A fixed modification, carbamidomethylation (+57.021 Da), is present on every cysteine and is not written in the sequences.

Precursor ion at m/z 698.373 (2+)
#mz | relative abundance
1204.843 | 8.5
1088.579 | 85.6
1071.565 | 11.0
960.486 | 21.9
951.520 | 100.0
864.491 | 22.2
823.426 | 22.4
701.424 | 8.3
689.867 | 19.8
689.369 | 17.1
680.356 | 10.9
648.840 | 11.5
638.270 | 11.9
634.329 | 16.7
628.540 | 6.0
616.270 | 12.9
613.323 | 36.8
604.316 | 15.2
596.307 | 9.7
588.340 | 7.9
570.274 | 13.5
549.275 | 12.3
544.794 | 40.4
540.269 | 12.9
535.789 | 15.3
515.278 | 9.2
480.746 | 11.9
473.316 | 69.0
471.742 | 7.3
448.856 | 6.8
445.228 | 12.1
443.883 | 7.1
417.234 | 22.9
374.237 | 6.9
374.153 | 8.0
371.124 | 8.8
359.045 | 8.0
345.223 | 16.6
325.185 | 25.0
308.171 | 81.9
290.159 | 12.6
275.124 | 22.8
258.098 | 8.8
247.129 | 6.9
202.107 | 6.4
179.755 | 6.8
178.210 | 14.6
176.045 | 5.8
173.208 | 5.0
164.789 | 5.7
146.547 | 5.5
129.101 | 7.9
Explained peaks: 473.316 -> y_4; 588.340 -> y_5 +D; 701.424 -> y_6 +L; 864.491 -> y_7 +Y; 951.520 -> y_8 +S; 1088.579 -> y_9 +H; 544.794 -> y_9(2+); 613.323 -> y_10(2+) +H; 648.840 -> y_11(2+) +A; 308.171 -> b_3 +VAH; 445.228 -> b_4 +H; 129.101 -> y_1-18; 535.789 -> y_9-18(2+); 604.316 -> y_10-18(2+); 290.159 -> b_3-18; 417.234 -> a_4; 689.369 -> precursor-18(2+); 689.867 -> precursor-17(2+); 247.129 -> int(HH-28); 275.124 -> int(HH)
Ranking: {"VAHHSYLDGLRK": "99%"}
Modified residues: none | Chemical formula: C62H98N20O17 | Matched intensity: 64% | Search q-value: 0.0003 | From protein: Aromatic amino acid hydroxylase (Fjoh_1902, A5FIM7) | Residues: 52-63 | Neutral mass: 1394.731 Da

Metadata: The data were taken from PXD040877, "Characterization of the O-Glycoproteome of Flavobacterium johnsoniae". The sample was sourced from Flavobacterium johnsoniae UW101. Recorded for this sample: strain: UW101; material: soluble fraction; extract: SDS-PAGE gel bands, trypsin digest. For digestion, trypsin was used. Data acquired on Orbitrap Fusion Lumos.